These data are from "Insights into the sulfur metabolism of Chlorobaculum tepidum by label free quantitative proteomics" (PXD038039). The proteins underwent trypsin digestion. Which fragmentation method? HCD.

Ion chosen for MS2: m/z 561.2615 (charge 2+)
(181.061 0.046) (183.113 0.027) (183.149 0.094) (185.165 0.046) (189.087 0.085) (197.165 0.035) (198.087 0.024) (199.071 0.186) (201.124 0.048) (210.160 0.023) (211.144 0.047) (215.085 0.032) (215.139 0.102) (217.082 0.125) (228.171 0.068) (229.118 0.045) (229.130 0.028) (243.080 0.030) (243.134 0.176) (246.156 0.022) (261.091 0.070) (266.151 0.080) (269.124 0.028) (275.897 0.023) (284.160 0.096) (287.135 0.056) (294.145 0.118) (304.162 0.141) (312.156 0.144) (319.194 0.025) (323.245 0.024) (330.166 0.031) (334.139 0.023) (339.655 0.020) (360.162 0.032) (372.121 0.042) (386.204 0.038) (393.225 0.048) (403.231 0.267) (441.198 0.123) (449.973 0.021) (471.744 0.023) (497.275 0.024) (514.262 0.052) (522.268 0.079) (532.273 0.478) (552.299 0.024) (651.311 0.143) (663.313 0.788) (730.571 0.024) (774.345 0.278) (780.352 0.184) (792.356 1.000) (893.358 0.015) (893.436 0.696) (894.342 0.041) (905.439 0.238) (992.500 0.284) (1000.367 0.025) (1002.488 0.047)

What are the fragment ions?
304.162 y2 +ER | 403.231 y3 +V | 532.273 y4 +E | 663.313 y5 +M | 792.356 y6 +E | 905.439 y7 +I | 217.082 b2 +ES | 330.166 b3 +I | 287.135 y2-NH3 | 386.204 y3-NH3 | 514.262 y4-H2O | 774.345 y6-H2O | 199.071 b2-H2O | 312.156 b3-H2O | 441.198 b4-H2O | 189.087 a2 | 183.113 int. SI-H2O | 201.124 int. SI | 215.139 int. IE-CO | 229.118 int. EV | 243.080 int. EM-H2O | 243.134 int. IE | 261.091 int. EM

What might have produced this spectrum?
{"ESIEMEVER": "secure"}
Likely co-fragmented peptide: KVLEEEFAR, charge 2, m/z 560.80; its peaks: 228.171 b2 | 246.156 y2 | 393.225 y3 | 522.268 y4 | 651.311 y5 | 780.352 y6 | 893.436 y7 | 992.500 y8